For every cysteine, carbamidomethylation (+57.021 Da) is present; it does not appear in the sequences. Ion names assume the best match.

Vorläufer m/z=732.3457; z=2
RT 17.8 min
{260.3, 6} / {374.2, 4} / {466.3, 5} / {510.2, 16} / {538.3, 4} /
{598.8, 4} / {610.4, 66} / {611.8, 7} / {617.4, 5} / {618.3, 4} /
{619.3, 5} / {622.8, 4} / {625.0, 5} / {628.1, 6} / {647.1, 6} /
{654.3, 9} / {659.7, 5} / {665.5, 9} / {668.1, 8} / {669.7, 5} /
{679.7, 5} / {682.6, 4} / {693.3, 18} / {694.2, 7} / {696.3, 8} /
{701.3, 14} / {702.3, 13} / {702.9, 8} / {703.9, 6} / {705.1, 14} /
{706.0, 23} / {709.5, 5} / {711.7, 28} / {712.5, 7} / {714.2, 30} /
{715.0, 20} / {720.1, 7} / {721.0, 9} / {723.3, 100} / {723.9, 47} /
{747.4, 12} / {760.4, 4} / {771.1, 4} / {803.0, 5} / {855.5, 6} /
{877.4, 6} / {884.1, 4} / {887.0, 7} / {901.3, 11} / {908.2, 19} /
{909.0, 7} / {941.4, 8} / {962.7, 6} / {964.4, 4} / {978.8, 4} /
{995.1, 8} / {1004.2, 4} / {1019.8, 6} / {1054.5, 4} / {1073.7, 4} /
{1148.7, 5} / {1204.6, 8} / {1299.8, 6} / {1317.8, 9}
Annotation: 260.3 -> y2, 510.2 -> y10^2, 610.4 -> y12^2, 668.1 -> y13^2, 723.3 -> p-18^2, 747.4 -> y7, 962.7 -> y9, 1019.8 -> y10, 1148.7 -> y11, 1204.6 -> b12, 1299.8 -> b13-18, 1317.8 -> b13 or y13-17
Peptide matches:
- EDAEGSKEASAELK, probability 99%
Mods: none | Molecular formula: C59H98N16O27 | Calculated mass: 1462.6787 Da | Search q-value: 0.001 | Source protein: Pyruvate:ferredoxin oxidoreductase (nifJ, A0AAC9W427) | Position in protein: 918-931 | Protein's organism: Eubacterium limosum | Precursor neutral mass: 1462.677 Da

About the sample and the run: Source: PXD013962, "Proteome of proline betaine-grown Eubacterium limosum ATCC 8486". Taxonomy: Eubacterium limosum. The sample: strain: ATCC 8486; material: cells; medium: defined medium with 50 mM proline betaine; treatment: growth substrate proline betaine. Protein cleavage by trypsin. Instrument: Orbitrap Fusion. The fragment scans are low resolution (about ±0.5 m/z).